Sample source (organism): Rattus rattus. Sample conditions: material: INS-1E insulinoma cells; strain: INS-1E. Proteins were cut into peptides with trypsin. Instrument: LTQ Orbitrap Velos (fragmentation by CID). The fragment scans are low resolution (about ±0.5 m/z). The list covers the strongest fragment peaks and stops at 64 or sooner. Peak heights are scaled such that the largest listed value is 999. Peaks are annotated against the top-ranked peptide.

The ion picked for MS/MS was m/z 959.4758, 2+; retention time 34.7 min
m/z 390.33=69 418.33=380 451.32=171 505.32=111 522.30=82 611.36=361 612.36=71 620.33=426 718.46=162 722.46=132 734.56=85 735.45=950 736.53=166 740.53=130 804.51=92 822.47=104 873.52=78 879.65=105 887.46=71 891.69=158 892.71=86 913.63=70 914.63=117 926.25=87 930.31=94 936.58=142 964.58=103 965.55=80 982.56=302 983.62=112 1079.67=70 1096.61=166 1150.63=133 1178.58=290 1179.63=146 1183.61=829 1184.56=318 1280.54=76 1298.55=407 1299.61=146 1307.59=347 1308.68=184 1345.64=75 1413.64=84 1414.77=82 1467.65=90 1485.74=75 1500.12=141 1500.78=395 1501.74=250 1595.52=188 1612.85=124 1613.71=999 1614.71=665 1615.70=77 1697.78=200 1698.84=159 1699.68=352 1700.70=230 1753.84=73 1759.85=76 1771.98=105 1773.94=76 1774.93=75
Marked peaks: 390.33 -> a1; 418.33 -> b1; 451.32 -> y1; 505.32 -> b2; 611.36 -> y2; 612.36 -> y2 isotope; 620.33 -> b3; 722.46 -> y3-H2O; 735.45 -> b4; 736.53 -> b4 isotope; 740.53 -> y3; 804.51 -> b5-H2O; 822.47 -> b5; 936.58 -> y5; 982.56 -> b6; 983.62 -> b6 isotope; 1096.61 -> y6; 1150.63 -> a8; 1178.58 -> b8; 1179.63 -> b8 isotope; 1183.61 -> y7; 1184.56 -> y7 isotope; 1280.54 -> y8-H2O; 1298.55 -> y8; 1299.61 -> y8 isotope; 1307.59 -> b9; 1308.68 -> b9 isotope; 1413.64 -> y9; 1414.77 -> y9 isotope; 1467.65 -> b10; 1500.78 -> y10; 1501.74 -> y10 isotope
Sequences that fit: {"(+304.21)-LSDDSC(+57.02)PVEC(+57.02)K(+304.21)": "near certain, 99%"}
Chemical formula: C65[13C]14H132N20[15N]2O28S2
Calculated mass: 1916.9433 Da
Error: -3.3 ppm
Backbone bonds with an ion: 9 of 10
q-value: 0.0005
Neutral mass: 1916.937 Da
Order not shown by the fragments: P7-V8